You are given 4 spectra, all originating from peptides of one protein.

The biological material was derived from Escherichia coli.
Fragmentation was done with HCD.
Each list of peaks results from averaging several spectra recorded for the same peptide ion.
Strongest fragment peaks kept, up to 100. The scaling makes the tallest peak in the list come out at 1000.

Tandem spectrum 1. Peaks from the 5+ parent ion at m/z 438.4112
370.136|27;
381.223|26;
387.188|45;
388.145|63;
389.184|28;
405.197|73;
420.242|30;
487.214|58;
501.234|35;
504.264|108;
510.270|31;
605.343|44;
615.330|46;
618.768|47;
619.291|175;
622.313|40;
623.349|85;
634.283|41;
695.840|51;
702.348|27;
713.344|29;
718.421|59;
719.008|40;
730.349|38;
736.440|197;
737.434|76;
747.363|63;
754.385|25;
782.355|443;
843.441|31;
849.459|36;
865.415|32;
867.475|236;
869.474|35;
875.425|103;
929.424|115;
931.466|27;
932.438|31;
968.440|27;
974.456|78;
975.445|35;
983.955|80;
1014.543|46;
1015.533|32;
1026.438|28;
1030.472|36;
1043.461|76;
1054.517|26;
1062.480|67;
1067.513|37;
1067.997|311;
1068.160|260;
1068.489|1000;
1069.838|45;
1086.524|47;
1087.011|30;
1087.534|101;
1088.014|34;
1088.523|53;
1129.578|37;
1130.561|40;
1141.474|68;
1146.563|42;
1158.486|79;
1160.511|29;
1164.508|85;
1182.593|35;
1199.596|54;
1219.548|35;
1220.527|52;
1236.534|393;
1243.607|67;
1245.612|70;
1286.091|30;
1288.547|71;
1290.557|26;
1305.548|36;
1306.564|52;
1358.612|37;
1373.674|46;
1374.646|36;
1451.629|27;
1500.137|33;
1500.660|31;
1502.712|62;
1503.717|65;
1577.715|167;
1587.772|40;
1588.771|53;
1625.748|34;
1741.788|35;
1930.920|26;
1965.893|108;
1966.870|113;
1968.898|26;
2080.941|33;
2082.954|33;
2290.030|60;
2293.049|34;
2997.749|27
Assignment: ALSHTLLM(ox)FDNFYDVEEK [high]
Assigned peaks: 387.188 (y3-H2O), 405.197 (y3), 504.264 (y4), 510.270 (b5), 605.343 (b6-H2O), 619.291 (y5), 623.349 (b6), 718.421 (b7-H2O), 736.440 (b7), 737.434 (b7 M+1), 782.355 (y6), 929.424 (y7), 1026.438 (y8-NH3), 1043.461 (y8), 1141.474 (y9-NH3), 1158.486 (y9), 1288.547 (y10-NH3), 1305.548 (y10), 1306.564 (y10 M+1)

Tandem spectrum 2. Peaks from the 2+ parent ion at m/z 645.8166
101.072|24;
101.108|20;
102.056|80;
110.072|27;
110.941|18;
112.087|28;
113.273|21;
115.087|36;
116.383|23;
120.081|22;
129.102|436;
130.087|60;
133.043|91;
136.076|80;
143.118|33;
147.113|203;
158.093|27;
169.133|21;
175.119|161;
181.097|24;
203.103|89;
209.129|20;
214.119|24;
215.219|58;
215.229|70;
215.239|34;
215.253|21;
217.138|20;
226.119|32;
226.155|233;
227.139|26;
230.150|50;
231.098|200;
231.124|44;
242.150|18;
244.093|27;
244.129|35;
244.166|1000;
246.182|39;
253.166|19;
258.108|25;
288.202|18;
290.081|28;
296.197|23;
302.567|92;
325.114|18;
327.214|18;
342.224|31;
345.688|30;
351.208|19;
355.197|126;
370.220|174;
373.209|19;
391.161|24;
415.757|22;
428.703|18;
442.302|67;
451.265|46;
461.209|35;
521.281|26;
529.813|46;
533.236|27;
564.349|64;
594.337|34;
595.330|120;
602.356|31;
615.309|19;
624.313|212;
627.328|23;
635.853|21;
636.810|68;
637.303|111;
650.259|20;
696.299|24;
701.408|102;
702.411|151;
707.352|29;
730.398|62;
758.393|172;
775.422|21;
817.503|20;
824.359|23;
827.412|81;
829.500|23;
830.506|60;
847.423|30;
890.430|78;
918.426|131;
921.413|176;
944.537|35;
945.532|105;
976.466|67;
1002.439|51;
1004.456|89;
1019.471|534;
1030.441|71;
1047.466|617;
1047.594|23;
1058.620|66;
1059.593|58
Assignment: GIR(carb)PGAYC(cam)EPK [high]
Assigned peaks: 101.108 (imm(K)), 102.056 (imm(E)), 129.102 (y1-H2O), 130.087 (y1-NH3), 133.043 (imm(C(cam))), 136.076 (imm(Y)), 143.118 (a2), 147.113 (y1), 226.119 (PGA internal), 226.155 (y2-H2O), 227.139 (y2-NH3), 244.166 (y2), 290.081 (C(cam)E internal), 342.224 (a3), 355.197 (y3-H2O), 370.220 (b3), 373.209 (y3), 461.209 (y8²⁺), 533.236 (y4), 595.330 (b6), 636.810 (precursor-H2O²⁺), 637.303 (precursor-NH3²⁺), 696.299 (y5), 730.398 (a7), 758.393 (b7), 824.359 (y7), 890.430 (a8), 918.426 (b8), 921.413 (y8), 1019.471 (a9), 1030.441 (b9-NH3), 1047.466 (b9)

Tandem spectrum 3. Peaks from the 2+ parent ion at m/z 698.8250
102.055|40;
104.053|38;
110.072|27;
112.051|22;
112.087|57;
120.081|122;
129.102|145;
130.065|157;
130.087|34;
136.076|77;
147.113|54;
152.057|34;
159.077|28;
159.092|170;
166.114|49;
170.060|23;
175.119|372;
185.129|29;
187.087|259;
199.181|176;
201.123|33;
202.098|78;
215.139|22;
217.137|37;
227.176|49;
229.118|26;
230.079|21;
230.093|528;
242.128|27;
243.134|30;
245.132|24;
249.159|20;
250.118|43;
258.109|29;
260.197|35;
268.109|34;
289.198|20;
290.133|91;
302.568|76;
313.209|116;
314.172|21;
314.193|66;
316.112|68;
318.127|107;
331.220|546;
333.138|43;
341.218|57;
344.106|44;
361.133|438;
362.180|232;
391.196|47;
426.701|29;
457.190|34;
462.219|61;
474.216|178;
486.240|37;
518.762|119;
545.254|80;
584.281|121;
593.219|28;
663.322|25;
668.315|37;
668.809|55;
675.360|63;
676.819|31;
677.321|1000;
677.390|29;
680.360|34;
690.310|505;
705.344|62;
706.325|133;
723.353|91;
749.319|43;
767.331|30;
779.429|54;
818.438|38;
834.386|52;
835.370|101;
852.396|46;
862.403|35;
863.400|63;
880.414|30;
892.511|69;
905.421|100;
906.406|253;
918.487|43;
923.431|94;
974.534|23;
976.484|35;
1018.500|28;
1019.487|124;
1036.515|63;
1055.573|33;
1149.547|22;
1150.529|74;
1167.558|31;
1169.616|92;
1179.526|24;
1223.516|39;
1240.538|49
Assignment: (carb)-WMIAEGYGDRR [high]
Assigned peaks: 102.055 (imm(E)), 104.053 (imm(M)), 112.087 (imm(R-NH3)), 136.076 (imm(Y)), 159.092 (imm(W)), 175.119 (y1), 185.129 (IA internal), 202.098 (a1), 217.137 (MI-CO internal), 230.093 (b1), 245.132 (MI internal), 258.109 (AEG internal), 313.209 (y2-H2O), 314.172 (IAE internal), 314.193 (y2-NH3), 331.220 (y2), 333.138 (a2), 361.133 (b2), 362.180 (y6²⁺), 426.701 (y7²⁺), 462.219 (y8²⁺), 474.216 (b3), 486.240 (y4-NH3), 518.762 (y9²⁺), 545.254 (b4), 584.281 (y10²⁺), 690.310 (precursor-NH3²⁺), 705.344 (y6-H2O), 706.325 (y6-NH3), 723.353 (y6), 834.386 (y7-H2O), 835.370 (y7-NH3), 852.396 (y7), 905.421 (y8-H2O), 906.406 (y8-NH3), 923.431 (y8), 1018.500 (y9-H2O), 1019.487 (y9-NH3), 1036.515 (y9), 1149.547 (y10-H2O), 1150.529 (y10-NH3), 1167.558 (y10)

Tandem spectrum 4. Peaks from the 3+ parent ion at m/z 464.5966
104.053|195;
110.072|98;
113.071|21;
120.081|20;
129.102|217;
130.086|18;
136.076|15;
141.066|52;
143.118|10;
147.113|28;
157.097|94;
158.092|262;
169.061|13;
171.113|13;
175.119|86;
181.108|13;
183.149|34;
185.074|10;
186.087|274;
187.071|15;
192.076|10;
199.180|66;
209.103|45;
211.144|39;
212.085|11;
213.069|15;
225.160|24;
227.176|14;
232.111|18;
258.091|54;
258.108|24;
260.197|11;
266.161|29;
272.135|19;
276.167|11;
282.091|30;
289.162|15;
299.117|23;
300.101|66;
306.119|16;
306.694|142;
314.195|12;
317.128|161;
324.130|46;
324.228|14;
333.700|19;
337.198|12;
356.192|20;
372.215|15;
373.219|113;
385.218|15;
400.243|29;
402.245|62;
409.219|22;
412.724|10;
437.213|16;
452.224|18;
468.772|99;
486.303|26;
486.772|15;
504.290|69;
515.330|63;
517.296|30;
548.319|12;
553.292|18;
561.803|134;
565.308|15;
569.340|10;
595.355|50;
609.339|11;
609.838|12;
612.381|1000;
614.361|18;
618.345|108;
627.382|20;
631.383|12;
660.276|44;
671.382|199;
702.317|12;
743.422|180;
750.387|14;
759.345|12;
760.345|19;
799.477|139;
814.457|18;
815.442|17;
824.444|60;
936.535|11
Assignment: (carb)-LLDAHKGQLPTR [high]
Assigned peaks: 110.072 (imm(H)), 129.102 (a1), 157.097 (b1), 158.092 (y1-NH3), 175.119 (y1), 276.167 (y2), 324.130 (DAH internal), 337.198 (AHK internal), 356.192 (y3-NH3), 373.219 (y3), 400.243 (y7²⁺), 437.213 (LDAH internal), 452.224 (DAHK internal), 468.772 (y8²⁺), 486.303 (y4), 504.290 (y9²⁺), 553.292 (y10-NH3²⁺), 561.803 (y10²⁺), 609.339 (b11²⁺), 609.838 (y11-NH3²⁺), 614.361 (y5), 618.345 (y11²⁺), 671.382 (y6), 799.477 (y7), 936.535 (y8)

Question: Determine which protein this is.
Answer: Aconitate hydratase B (acnB, P36683).

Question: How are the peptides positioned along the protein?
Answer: ALSHTLLMFDNFYDVEEK (118-135), GIRPGAYCEPK (397-407), WMIAEGYGDRR (629-639), LLDAHKGQLPTR (723-734).

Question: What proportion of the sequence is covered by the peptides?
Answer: The coverage comes to 52 of 865 residues, or 6%.